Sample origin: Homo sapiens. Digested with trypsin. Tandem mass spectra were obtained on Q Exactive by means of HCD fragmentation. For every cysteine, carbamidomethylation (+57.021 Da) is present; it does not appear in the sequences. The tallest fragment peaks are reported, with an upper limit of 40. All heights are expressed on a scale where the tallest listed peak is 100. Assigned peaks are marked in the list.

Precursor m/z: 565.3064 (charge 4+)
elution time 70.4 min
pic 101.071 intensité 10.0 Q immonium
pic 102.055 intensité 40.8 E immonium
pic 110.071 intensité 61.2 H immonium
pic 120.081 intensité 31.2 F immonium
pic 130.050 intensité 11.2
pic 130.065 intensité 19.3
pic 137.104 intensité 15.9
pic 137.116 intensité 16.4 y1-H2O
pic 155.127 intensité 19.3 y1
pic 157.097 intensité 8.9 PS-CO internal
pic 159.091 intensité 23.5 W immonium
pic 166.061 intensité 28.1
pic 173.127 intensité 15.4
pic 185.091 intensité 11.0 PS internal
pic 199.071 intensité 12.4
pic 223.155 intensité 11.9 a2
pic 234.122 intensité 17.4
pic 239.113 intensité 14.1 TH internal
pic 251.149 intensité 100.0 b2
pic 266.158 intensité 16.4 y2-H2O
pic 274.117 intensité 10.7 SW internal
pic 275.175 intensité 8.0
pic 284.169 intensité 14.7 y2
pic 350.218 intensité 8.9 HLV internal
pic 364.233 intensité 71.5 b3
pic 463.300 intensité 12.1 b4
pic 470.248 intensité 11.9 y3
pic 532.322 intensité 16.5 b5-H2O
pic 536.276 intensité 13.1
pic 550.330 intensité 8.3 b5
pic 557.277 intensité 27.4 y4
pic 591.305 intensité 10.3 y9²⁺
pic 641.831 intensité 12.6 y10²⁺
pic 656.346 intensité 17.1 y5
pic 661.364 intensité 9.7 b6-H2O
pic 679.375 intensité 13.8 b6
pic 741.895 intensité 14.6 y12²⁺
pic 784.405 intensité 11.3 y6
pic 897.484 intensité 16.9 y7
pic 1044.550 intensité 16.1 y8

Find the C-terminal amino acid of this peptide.
Residue: lysine (K).

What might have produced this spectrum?
* IHLVSEPSITHFLQVSWEK(+8.01) (confidence 99%)

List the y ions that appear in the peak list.
y1, y2, y3, y4, y5, y6, y7, y8, y9, y10 and y12.

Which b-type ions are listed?
b2, b3, b4, b5 and b6.

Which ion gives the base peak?
The peak at m/z 251.149 is assigned to b2, which represents the first 2 residues (IH), charge 1+.